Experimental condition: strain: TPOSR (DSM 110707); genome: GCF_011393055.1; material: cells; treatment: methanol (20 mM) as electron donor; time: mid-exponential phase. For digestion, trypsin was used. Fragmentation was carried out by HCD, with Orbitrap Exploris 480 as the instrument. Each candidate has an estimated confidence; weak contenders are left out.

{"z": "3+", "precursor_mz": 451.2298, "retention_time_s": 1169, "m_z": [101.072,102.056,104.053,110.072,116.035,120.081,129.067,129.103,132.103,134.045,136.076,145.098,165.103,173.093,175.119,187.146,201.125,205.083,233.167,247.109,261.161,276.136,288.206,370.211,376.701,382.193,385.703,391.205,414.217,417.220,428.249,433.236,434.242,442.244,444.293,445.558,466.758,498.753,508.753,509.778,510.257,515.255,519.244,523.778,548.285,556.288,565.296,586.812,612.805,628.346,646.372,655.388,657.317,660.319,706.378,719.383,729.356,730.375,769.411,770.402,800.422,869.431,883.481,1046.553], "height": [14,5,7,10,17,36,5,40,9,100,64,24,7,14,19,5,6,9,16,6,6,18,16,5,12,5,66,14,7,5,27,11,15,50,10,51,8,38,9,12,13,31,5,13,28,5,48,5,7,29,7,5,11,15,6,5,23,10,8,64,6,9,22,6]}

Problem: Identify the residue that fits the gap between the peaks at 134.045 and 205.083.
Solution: Here the gap is 71.038, a match for alanine (A) with its residue mass of 71.037.

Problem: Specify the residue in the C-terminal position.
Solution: The residue is aspartate (D).

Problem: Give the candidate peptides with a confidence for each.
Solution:
- LFTRHDIYTAD: 99%

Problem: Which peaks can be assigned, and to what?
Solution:
134.045,y1
385.703,b6^2
136.076,immonium Y
770.402,b6
445.558,parent-17^3
442.244,b7^2
565.296,b9-18^2
120.081,immonium F
145.098,internal TA-28
883.481,b7
116.035,y1-18
233.167,a2
173.093,internal TA
523.778,b8^2
376.701,b6-18^2
433.236,b7-18^2
110.072,immonium H
205.083,y2
261.161,b2
1046.553,b8

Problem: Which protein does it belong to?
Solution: Branched-chain-amino-acid aminotransferase (ilvE, A0A1M6E5K7, Desulfofundulus thermosubterraneus), residues 231 to 241.

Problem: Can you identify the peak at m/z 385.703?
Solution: The peak at m/z 385.703 is the ion b6^2, which here means the first 6 residues (LFTRHD), charge 2+.